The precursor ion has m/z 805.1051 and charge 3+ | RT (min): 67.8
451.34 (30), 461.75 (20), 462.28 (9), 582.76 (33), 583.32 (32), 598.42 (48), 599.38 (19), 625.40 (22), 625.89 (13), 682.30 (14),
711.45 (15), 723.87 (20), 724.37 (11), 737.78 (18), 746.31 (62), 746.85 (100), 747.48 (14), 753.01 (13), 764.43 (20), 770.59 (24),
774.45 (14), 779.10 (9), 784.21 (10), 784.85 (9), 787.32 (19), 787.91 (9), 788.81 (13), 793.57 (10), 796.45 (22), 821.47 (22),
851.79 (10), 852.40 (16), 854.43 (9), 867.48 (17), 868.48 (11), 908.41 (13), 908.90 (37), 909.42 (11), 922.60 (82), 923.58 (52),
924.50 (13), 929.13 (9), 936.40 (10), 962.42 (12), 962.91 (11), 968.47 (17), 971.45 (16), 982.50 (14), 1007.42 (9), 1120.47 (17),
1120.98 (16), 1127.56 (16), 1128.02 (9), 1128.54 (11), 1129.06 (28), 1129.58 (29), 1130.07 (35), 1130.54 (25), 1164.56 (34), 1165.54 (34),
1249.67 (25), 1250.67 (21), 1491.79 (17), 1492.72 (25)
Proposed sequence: (+304.21)-RDYGAPAEPTEPNLFK(+304.21) (99%)
Calculated monoisotopic mass: 2412.2935 Da
Mass error: +0.0 ppm
Species: Streptomyces formicae
Observed mass: 2412.293 Da
Order taken from the database: R1-G4, P6-E8, P9-E11, P12-N13
Ion assignments: 451.34 is y1 | 582.76 is b8++ | 598.42 is y2 | 599.38 is y2 13C | 625.40 is y8++ | 711.45 is y3 | 746.85 is b11++ | 796.45 is b4 | 852.40 is b13++ | 867.48 is b5 | 868.48 is b5 13C | 908.90 is b14++ | 922.60 is y5 | 923.58 is y5 13C | 1164.56 is b8 | 1249.67 is y8 | 1250.67 is y8 13C | 1491.79 is b11

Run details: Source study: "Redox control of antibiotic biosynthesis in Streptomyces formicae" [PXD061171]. Derived from Streptomyces formicae. Sample conditions: material: whole-cell biomass; medium: SFM agar; time: 5 days growth. Peptides were produced with trypsin as the protease. Instrument: Orbitrap Eclipse, CID. The fragment scans are low resolution (about ±0.5 m/z).